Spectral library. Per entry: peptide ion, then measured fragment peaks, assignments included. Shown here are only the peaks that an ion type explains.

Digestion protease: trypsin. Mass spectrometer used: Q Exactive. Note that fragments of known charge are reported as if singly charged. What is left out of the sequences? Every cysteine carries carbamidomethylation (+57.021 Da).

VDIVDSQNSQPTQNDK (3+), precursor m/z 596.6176
101.071 302 immonium Q
129.101 422 y(1)-H2O
130.086 225 y(1)-NH3
147.112 294 y(1)
187.107 248 a(2)
215.101 372 b(2)
244.128 574 y(2)-H2O
262.136 90 y(2)
300.190 81 a(3)
327.164 131 int QPT
328.185 465 b(3)
351.672 187 y(6)^2
376.180 158 y(3)
487.212 101 y(4)-NH3
504.234 79 y(4)
605.282 154 y(5)
684.322 101 y(6)-H2O
685.308 93 y(6)-NH3
702.337 999 y(6)
813.367 132 y(7)-NH3
Confidence: firm

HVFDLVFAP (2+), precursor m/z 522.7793
110.071 156 immonium H
116.070 999 y(1)
120.080 908 immonium F
187.107 195 y(2)
191.117 32 int FA-CO
209.139 102 a(2)
219.112 20 int FA
219.149 25 int VF-CO
237.133 140 b(2)
247.142 29 int VF
366.191 32 b(3)-H2O
384.201 39 b(3)
499.226 140 b(4)
584.316 68 a(5)
612.311 250 b(5)
683.380 44 a(6)
711.375 313 b(6)
Confidence: firm

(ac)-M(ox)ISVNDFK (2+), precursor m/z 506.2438
120.081 246 immonium F
129.102 137 y(1)-H2O
130.086 27 y(1)-NH3
147.113 119 y(1)
159.113 59 int SV-CO
162.058 106 a(1)
173.128 30 int IS-CO
187.107 76 int SV
190.053 999 b(1)
201.122 49 int IS
230.077 79 int ND
294.180 271 y(2)
409.206 52 y(3)
416.176 55 int SVND
523.249 106 y(4)
622.316 72 y(5)
709.346 308 y(6)
822.432 220 y(7)
Confidence: firm